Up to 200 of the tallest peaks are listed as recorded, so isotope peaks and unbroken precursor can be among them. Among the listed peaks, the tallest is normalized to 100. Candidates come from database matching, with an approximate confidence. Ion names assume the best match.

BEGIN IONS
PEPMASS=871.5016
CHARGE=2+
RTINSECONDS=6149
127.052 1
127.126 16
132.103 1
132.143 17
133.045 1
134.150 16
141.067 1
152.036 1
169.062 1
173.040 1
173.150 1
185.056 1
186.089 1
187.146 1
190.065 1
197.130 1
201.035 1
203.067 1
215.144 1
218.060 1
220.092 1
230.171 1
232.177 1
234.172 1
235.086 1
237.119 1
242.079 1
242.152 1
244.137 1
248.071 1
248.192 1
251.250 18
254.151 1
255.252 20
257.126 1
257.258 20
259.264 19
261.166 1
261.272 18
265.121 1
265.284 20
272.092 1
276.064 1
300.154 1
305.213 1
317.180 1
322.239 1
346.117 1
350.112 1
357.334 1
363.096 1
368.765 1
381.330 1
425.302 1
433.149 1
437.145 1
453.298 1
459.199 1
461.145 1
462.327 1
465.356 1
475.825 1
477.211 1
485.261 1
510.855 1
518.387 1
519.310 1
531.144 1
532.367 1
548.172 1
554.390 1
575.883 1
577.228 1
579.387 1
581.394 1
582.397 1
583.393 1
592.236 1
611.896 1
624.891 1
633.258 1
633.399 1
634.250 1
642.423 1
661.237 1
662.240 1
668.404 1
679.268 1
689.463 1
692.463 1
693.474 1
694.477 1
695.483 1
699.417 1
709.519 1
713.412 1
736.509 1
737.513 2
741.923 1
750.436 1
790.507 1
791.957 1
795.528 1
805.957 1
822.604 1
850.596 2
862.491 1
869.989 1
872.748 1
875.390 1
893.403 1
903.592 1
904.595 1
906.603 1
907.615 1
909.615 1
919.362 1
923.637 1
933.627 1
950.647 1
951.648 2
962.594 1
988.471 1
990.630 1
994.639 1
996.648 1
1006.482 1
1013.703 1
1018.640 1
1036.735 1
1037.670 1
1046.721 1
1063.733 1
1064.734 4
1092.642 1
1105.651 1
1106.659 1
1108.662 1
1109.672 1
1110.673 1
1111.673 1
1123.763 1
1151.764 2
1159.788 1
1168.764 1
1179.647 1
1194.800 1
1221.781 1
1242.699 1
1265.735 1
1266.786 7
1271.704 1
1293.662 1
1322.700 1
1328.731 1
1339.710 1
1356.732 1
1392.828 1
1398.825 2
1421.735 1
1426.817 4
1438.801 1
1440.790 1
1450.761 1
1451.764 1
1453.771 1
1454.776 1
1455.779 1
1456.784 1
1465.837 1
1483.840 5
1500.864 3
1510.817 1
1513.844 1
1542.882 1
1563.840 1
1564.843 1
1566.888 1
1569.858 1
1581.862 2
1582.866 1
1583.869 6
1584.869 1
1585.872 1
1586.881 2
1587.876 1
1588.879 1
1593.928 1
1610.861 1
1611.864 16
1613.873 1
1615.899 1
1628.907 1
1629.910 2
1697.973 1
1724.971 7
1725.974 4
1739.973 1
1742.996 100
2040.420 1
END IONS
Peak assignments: 317.180 -> y3+, 477.211 -> y4+, 737.513 -> b1+, 850.596 -> b2+, 951.648 -> b3+, 1064.734 -> b4+, 1151.764 -> b5+, 633.399 -> b6++, 805.957 -> b9++, 242.152 -> y2-H2O+, 300.154 -> y3-NH3+, 459.199 -> y4-H2O+, 875.390 -> y8-NH3+, 988.471 -> y9-NH3+, 933.627 -> b3-H2O+, 1046.721 -> b4-H2O+, 624.891 -> b6-NH3++, 1465.837 -> b8-NH3+, 709.519 -> a1+, 822.604 -> a2+, 1036.735 -> a4+, 1123.763 -> a5+, 305.213 -> cleaved tag, 127.126 -> tag reporter, 132.143 -> tag reporter, 134.150 -> tag reporter
Ranking:
- (+304.21)-K(+304.21)ITISNC(+57.02)GQL [good, 90%]
Calculated monoisotopic mass: 1741.0053 Da
Precursor mass error: -9.6 ppm
Intensity explained: 18%
Cleavages seen: 8 of 9
Neutral mass: 1740.989 Da
Residues the ladder does not order: G8-Q9

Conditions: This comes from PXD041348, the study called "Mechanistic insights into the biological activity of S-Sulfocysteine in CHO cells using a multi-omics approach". This sample is of Cricetulus griseus origin. Conditions of this sample: run type: fraction series; strain: CHO-K1 GS; material: cells; extract: tryptic peptides, high pH reversed-phase fraction; fraction: fraction 3. Proteolysis: trypsin. Spectra were acquired on timsTOF Pro.